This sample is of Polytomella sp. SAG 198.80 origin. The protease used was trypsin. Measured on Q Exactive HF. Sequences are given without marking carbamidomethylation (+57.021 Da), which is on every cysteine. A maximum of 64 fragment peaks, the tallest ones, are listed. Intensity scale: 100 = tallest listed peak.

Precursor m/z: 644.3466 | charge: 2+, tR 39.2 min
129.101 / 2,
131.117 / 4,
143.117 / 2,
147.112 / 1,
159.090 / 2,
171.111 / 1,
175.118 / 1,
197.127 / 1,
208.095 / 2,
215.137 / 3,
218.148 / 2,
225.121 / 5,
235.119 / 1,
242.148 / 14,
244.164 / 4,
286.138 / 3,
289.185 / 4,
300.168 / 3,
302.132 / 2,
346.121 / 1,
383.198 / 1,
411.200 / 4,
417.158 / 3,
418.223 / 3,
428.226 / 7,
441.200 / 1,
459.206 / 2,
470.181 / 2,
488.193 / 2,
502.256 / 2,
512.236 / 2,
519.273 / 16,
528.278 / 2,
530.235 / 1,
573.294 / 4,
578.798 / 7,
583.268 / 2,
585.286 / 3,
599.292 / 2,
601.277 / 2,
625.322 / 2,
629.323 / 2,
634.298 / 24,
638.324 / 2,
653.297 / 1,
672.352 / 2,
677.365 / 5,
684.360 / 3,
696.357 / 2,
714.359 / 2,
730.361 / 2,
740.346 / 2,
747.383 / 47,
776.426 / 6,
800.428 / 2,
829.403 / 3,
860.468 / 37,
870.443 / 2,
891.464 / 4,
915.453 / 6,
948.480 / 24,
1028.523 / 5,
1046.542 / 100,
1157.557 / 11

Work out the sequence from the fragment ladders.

A neutral mass of 1286.679 Da follows from the precursor at m/z 644.3466 with charge 2+.

Stepping through the y ions from the C-terminus, beginning from water plus a proton (19.018):
y1 147.112: +128.094 = K
y2 218.148: +71.036 = A
y3 289.185: +71.037 = A
y4 418.223: +129.038 = E
y5 519.273: +101.050 = T
y6 634.298: +115.025 = D
y7 747.383: +113.085 = L/I
y8 860.468: +113.085 = L/I
y9 1046.542: +186.074 = W
From the end of the y ladder to the whole peptide (MH+): 241.14 = a gap (could be L/I + Q, in either order)

b fragments, read from the N-terminus, starting with one proton (1.007):
b2 242.148: +241.141 = a gap (could be L/I + Q, in either order)
b3 428.226: +186.078 = W

These singly charged ions give only part of the sequence: <241.141>WLLDTEAAK. Read L as L or I.

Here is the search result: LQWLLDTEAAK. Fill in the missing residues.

241.141 Da is LQ, whose residues add up to 241.143.
Calculated mass 1286.687 Da; observed 1286.679 Da.

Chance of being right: 99%
Fragment assignments: y9 at 1046.542, y7 at 747.383, y8 at 860.468, y6 at 634.298, y5 at 519.273, b2 at 242.148, b3 at 428.226, y10-H2O²⁺ at 578.798, b2-NH3 at 225.121, y3 at 289.185, b3-NH3 at 411.200, internal DTEA at 417.158, y4 at 418.223, internal WL at 300.168, y7-NH3 at 730.361, immonium W at 159.090, internal LDTE at 459.206, y2 at 218.148, internal WLLD at 528.278, y1-H2O at 129.101, internal TEA at 302.132, internal DTE at 346.121, y1 at 147.112